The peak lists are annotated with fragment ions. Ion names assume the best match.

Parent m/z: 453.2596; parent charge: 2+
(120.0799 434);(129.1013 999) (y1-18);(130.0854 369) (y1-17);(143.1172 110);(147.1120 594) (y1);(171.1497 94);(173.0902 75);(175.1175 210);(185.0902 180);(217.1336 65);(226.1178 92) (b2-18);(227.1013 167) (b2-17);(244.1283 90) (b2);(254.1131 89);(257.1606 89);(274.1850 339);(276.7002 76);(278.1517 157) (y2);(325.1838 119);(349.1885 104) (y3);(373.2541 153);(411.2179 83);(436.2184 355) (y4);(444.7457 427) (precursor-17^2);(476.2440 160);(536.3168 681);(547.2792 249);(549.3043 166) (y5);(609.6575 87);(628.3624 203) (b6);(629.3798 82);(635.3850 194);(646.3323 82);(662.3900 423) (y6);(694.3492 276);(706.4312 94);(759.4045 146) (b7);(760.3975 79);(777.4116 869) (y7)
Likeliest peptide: KDLISAMK
Chance of being right: 99%
Also possible: none found
Modifications: none
Elemental formula: C39H72N10O12S
Explained intensity: 56%
Bonds covered: 7 of 7
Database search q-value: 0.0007
Species: Homo sapiens
Neutral mass: 904.505 Da

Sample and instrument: Proteolysis was carried out with trypsin. Acquisition details: instrument Orbitrap Exploris 480, fragmentation HCD.